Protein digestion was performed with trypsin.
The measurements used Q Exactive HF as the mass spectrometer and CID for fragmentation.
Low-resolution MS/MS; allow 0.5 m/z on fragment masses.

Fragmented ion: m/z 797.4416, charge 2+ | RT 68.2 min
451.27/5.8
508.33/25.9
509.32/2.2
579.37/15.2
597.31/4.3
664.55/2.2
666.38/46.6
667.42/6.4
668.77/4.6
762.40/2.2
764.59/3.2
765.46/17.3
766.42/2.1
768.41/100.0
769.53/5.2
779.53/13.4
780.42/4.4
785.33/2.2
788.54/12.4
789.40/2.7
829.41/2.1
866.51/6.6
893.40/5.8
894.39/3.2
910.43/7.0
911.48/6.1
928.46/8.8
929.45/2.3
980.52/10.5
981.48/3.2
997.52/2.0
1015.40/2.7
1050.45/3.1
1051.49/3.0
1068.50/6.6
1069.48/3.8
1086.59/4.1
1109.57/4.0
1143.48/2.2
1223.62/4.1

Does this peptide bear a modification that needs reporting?
Yes. On the peptide: a TMTpro tag on K13.

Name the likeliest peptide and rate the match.
1. TGVLNENTVSAGK[TMTpro], probability 99%

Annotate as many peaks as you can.
666.38: y4+
508.33: y2+
765.46: y5+
579.37: y3+
788.54: precursor-H2O++
980.52: y7+
928.46: b9+
910.43: b9-H2O+
1068.50: b11-H2O+
866.51: y6+
667.42: y4+ iso1
451.27: y1+
597.31: b6-NH3+
1223.62: y9+
1086.59: b11+
1109.57: y8+
981.48: y7+ iso1
1015.40: b10+
929.45: b9+ iso1
1143.48: b12+
509.32: y2+ iso1
829.41: b8+
766.42: y5+ iso1
997.52: b10-H2O+

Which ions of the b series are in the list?
b8, b9, b10, b11 and b12.

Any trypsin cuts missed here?
None were missed.

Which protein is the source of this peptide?
EH domain-binding protein 1 (EHBP1, Q8NDI1), residues 411 to 423.

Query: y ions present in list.
y1, y2, y3, y4, y5, y6, y7, y8 and y9.